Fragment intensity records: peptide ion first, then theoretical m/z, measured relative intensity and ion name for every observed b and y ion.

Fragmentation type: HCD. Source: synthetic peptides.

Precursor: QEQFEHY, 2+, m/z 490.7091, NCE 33
182.081 35 y(1)
258.108 16 b(2)
298.129 3 y(4)++
319.140 100 y(2)
362.158 2 y(5)++
386.167 4 b(3)
400.172 15 b(6)++
448.183 33 y(3)
595.251 44 y(4)
723.310 12 y(5)
852.352 6 y(6)

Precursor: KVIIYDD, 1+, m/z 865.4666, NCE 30
228.171 18 b(2)
249.072 11 y(2)
341.255 100 b(3)
412.135 45 y(3)
454.339 97 b(4)
525.219 10 y(4)
617.402 45 b(5)
638.303 9 y(5)
732.429 28 b(6)

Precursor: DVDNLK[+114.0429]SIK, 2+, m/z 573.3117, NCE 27
147.113 16 y(1)
215.103 37 b(2)
260.197 5 y(2)
330.130 12 b(3)
347.229 28 y(3)
408.751 2 y(6)++
444.173 9 b(4)
466.264 19 y(7)++
515.798 7 y(8)++
557.257 11 b(5)
589.367 35 y(4)
702.451 16 y(5)
799.394 4 b(6)
816.494 24 y(6)
886.427 1 b(7)
931.521 100 y(7)
999.511 3 b(8)

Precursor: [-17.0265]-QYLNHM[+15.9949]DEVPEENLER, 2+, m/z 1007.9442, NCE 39
175.119 40 y(1)
275.103 1 b(2)
304.162 7 y(2)
388.187 7 b(3)
417.246 7 y(3)
502.230 1 b(4)
531.289 25 y(4)
639.289 27 b(5)
660.331 21 y(5)
678.282 2 b(11)++
786.324 2 b(6)
789.374 5 y(6)
886.427 100 y(7)
901.351 3 b(7)
985.495 26 y(8)
1030.393 5 b(8)
1114.537 26 y(9)
1129.462 2 b(9)
1229.564 28 y(10)

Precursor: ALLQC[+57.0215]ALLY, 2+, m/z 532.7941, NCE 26
182.081 100 y(1)
185.128 6 b(2)
295.165 37 y(2)
298.213 4 b(3)
408.249 2 y(3)
426.271 4 b(4)
586.302 15 b(5)
639.317 3 y(5)
657.339 36 b(6)
770.423 77 b(7)
880.460 2 y(7)
883.507 23 b(8)

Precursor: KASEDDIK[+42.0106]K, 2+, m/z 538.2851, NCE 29
147.113 45 y(1)
200.139 19 b(2)
317.218 51 y(2)
416.214 3 b(4)
430.302 26 y(3)
531.241 6 b(5)
545.329 16 y(4)
646.268 20 b(6)
660.356 14 y(5)
759.352 20 b(7)
789.399 13 y(6)
876.431 87 y(7)
929.457 38 b(8)
947.468 100 y(8)

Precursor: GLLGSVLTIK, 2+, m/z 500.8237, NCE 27
147.113 5 y(1)
171.113 50 b(2)
260.197 3 y(2)
284.197 17 b(3)
341.218 4 b(4)
361.245 10 y(3)
415.771 44 y(8)++
428.250 1 b(5)
472.313 1 y(9)++
474.329 8 y(4)
573.397 7 y(5)
660.429 19 y(6)
717.451 100 y(7)
830.535 55 y(8)

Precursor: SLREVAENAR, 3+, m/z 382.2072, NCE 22
175.119 9 y(1)
180.603 2 y(3)++
201.123 7 b(2)
243.637 6 b(4)++
245.124 2 y(4)++
246.156 13 y(2)
280.643 14 y(5)++
293.171 16 b(5)++
328.690 8 b(6)++
357.224 12 b(3)
360.199 72 y(3)
393.211 4 b(7)++
472.749 50 y(8)++
486.267 27 b(4)
489.242 100 y(4)
529.291 13 y(9)++
560.279 62 y(5)
585.336 60 b(5)
656.373 39 b(6)
659.347 2 y(6)
785.415 6 b(7)

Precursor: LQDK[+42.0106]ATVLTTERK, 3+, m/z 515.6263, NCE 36
147.113 5 y(1)
242.150 18 b(2)
267.156 3 y(4)++
303.214 13 y(2)
317.680 7 y(5)++
350.187 3 b(6)++
357.177 21 b(3)
374.222 9 y(6)++
423.756 2 y(7)++
432.257 8 y(3)
474.280 2 y(8)++
509.798 4 y(9)++
527.282 9 b(4)
533.304 38 y(4)
594.851 5 y(10)++
598.320 9 b(5)
634.352 100 y(5)
652.364 8 y(11)++
699.367 9 b(6)
716.394 2 y(12)++
747.436 76 y(6)
798.436 2 b(7)
846.504 23 y(7)
947.552 26 y(8)
1018.589 23 y(9)
1188.695 2 y(10)